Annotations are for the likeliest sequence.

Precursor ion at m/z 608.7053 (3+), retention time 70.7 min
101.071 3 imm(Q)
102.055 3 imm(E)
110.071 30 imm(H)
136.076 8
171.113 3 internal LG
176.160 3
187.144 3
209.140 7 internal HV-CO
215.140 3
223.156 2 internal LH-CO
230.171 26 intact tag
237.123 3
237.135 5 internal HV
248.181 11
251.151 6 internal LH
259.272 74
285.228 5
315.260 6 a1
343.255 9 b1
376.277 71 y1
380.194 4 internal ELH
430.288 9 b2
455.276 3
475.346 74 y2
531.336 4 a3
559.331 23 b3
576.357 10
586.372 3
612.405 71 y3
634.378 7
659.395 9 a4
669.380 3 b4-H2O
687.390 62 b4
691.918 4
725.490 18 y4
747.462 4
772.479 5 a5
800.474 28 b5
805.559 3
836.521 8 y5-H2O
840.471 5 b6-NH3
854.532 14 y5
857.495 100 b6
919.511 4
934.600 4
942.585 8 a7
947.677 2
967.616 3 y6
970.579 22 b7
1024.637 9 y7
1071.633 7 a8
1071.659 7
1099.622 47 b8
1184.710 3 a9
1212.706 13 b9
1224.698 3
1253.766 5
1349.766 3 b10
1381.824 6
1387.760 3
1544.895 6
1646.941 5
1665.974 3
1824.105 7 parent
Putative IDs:
1) [TMT6plex]-LSEQLGIELHVK[TMT6plex], 0.99
Modifications: a TMT 6/10/11-plex tag on the N-terminus and a TMT 6/10/11-plex tag on K12
Chemical formula: C77[13C]8H144N18[15N]2O23
Precursor error: +1.0 ppm
Bond coverage: 11 of 11
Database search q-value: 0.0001
Protein: Threonine synthase (thrC, P04990)
Taxon: Bacillus subtilis
Neutral mass: 1823.094 Da
Residues whose order the peaks leave open: none

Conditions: Species sampled: Bacillus subtilis PY79. Recorded for this sample: strain: PY79; material: mature spores; extract: high pH reversed-phase peptide fraction; fraction: 5. Enzymatic digestion was performed using trypsin. Instrument of acquisition: Orbitrap Fusion.